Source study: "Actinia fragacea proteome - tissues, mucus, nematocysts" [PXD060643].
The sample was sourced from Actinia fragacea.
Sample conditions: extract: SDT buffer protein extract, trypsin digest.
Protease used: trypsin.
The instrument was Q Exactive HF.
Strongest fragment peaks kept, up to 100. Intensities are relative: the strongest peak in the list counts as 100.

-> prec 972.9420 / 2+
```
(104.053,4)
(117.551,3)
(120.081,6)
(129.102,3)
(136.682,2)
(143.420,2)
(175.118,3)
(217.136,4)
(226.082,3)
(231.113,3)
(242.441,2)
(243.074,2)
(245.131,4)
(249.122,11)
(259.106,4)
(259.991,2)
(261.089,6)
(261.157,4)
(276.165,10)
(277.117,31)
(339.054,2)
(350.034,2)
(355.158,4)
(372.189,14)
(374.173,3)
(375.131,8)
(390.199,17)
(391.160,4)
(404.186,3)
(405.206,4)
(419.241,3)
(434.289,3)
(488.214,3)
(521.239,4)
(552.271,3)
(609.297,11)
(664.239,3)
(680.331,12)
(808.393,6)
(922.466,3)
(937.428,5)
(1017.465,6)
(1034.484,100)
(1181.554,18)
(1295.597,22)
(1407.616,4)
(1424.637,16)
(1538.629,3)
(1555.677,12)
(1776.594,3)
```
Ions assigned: 175.118 is y1 +R, 276.165 is y2 +T, 405.206 is y3 +E, 552.271 is y4 +F, 609.297 is y5 +G, 680.331 is y6 +A, 808.393 is y7 +Q, 937.428 is y8 +E, 1034.484 is y9 +P, 1181.554 is y10 +F, 1295.597 is y11 +N, 1424.637 is y12 +E, 1555.677 is y13 +M, 277.117 is b2 +EF, 390.199 is b3 +L, 521.239 is b4 +M, 1017.465 is y9-NH3, 1407.616 is y12-NH3, 259.106 is b2-H2O, 372.189 is b3-H2O, 249.122 is a2, 217.136 is LM-CO internal, 245.131 is LM internal, 261.089 is ME internal, 261.157 is FL internal, 355.158 is PEQ internal, 374.173 is LME internal, 375.131 is MEN internal, 391.160 is ENF internal, 488.214 is LMEN internal, 104.053 is Imm-M, 120.081 is Imm-F
Likeliest peptide: EFLMENFPEQAGFETR
Probability correct: 99%
Not ruled out: n/a
PTMs: none; Elemental formula: C87H125N21O28S; Calculated monoisotopic mass: 1943.8724 Da; Mass error: -1.5 ppm; Matched intensity: 89%; Backbone bonds with an ion: 14 of 15; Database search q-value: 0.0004; Protein: Glutamic acid-rich protein-like (LOC116293607, A0A6P8HPD5); Precursor neutral mass: 1943.869 Da